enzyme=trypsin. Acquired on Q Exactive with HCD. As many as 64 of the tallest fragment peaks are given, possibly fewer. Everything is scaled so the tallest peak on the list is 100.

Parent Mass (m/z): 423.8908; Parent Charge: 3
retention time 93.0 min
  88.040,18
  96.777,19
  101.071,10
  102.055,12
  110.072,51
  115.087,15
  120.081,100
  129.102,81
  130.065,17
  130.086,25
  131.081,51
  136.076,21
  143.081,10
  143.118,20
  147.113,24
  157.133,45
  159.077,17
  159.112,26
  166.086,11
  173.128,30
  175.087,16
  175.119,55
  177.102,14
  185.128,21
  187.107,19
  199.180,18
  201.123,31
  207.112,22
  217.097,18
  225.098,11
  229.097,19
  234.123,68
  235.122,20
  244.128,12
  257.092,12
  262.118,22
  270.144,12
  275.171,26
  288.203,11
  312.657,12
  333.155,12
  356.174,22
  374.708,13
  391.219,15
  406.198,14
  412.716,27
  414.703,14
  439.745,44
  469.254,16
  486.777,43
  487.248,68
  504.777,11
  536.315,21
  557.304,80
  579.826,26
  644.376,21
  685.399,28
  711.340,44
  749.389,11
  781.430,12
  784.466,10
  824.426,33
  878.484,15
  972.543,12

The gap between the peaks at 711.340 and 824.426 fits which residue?
The difference is 113.086, which corresponds to leucine or isoleucine (L/I), residue mass 113.084.

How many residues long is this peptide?
12 residues.

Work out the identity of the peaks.
m/z 120.081: immonium F
m/z 129.102: y(1)-H2O+
m/z 234.123: a(2)+
m/z 487.248: y(5)+
m/z 110.072: immonium H
m/z 711.340: y(7)+
m/z 824.426: y(8)+
m/z 412.716: y(8)++
m/z 275.171: y(3)+
m/z 130.086: y(1)-NH3+
m/z 147.113: y(1)+
m/z 356.174: y(7)++
m/z 262.118: b(2)+
m/z 235.122: y(5)-H2O++
m/z 187.107: y(2)-NH3+
m/z 88.040: immonium D
m/z 469.254: y(9)++
m/z 312.657: y(6)++
m/z 333.155: b(3)+
m/z 244.128: y(5)++
m/z 504.777: y(10)++

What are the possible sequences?
NFAIISHPDAGK
Assignment confidence: 0.99

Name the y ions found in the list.
y1, y3, y5, y6, y7, y8, y9 and y10.

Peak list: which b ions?
b2 and b3.